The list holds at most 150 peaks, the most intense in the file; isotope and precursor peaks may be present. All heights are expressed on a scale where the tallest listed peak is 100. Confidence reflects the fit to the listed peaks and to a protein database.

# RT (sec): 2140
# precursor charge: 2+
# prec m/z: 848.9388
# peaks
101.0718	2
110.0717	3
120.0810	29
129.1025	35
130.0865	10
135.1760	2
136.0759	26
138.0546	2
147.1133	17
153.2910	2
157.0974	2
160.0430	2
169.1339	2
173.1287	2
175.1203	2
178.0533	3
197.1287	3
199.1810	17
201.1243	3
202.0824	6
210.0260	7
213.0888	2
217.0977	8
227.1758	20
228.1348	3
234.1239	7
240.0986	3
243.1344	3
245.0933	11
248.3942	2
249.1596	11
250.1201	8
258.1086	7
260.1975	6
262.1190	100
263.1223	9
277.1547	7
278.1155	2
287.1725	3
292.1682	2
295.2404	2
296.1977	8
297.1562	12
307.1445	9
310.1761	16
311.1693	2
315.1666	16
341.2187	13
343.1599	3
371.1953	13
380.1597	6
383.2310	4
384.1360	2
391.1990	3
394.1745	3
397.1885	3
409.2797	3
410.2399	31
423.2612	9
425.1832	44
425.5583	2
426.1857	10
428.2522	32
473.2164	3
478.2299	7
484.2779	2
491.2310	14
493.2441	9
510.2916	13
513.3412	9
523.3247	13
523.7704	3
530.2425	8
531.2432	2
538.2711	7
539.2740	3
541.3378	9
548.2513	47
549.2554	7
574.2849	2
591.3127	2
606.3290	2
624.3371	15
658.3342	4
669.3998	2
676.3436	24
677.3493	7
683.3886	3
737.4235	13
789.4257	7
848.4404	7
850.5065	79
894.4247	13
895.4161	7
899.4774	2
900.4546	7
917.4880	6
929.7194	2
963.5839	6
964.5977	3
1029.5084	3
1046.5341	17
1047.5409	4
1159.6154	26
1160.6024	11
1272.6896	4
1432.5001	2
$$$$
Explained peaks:
262.1190  b2
548.2513  y5
425.1832  b3
129.1025  y1-H2O
120.0810  imm. F
136.0759  imm. Y
1159.6154  y10
676.3436  y6
227.1758  internal II
199.1810  internal II-CO
147.1133  y1
1046.5341  y9
491.2310  y4
371.1953  internal IEQ
249.1596  internal YI-CO
245.0933  b2-NH3
130.0865  y1-NH3
426.1857  b3 isotope
307.1445  y2
263.1223  b2 isotope
530.2425  y5-H2O
250.1201  internal NY-CO
549.2554  y5 isotope
677.3493  y6 isotope
277.1547  internal YI
258.1086  internal EQ
789.4257  y7
900.4546  y8-NH3
234.1239  a2
538.2711  b4
917.4880  y8
1047.5409  y9 isotope
658.3342  y6-H2O
1272.6896  y11
394.1745  y3
523.7704  y9 2+
397.1885  a3
240.0986  internal EQ-H2O
391.1990  internal NYI
473.2164  y4-H2O
1029.5084  y9-NH3
539.2740  b4 isotope
243.1344  internal IE
484.2779  internal IIEQ
278.1155  internal NY
531.2432  y5-H2O isotope
899.4774  y8-H2O
101.0718  imm. Q
Best candidate: FNYIIEQIKGPSC(+57.02)K (prob. 0.99)
Elemental formula: C77H121N19O22S; Mass error: -1.4 ppm; Bonds covered: 12 of 13; Protein: Dynein axonemal heavy chain 8 (DNAH8, Q96JB1); Order taken from the database: F1-N2

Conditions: The sample is from Homo sapiens. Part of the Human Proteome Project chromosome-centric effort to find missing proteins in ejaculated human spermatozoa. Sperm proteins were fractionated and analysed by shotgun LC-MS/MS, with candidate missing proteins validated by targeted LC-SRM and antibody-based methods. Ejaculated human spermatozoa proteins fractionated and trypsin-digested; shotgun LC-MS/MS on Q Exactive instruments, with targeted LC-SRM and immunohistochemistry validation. Sample conditions: material: ejaculated spermatozoa. Proteolytic enzyme: trypsin. Fragmented by HCD.